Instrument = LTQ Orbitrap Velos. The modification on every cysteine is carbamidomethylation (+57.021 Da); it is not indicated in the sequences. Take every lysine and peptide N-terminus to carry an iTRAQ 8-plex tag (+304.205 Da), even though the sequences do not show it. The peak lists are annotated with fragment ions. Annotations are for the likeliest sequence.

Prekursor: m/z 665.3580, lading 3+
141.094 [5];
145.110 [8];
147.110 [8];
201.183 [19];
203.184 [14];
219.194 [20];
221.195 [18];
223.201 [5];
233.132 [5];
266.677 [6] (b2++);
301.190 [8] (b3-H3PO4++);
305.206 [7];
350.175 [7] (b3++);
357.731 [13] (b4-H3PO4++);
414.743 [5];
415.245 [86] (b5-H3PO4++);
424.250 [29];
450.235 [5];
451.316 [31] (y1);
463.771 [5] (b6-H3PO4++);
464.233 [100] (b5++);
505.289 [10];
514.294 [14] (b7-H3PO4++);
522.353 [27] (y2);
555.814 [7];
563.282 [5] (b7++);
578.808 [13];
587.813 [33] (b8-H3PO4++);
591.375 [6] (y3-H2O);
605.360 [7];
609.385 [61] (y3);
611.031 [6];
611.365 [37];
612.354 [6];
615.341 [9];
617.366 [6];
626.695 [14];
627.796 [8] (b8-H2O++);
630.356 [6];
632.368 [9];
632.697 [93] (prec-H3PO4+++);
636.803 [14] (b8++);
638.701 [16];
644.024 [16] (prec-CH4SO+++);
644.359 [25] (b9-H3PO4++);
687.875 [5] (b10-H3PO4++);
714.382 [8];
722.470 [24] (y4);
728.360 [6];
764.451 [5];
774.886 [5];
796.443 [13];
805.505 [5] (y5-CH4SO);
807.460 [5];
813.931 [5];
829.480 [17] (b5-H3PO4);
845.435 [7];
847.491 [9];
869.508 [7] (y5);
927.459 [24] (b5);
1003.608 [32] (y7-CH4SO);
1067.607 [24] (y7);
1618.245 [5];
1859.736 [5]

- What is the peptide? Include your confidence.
  ARS(+79.97)LDPTM(+15.99)ISAK, near certain, 99%

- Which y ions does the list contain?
  y1, y2, y3, y4, y5 and y7.

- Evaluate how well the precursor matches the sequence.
  The calculated m/z is 665.3582, so the error is -0.4 ppm.

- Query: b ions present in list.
  b2, b3, b5, b7 and b8.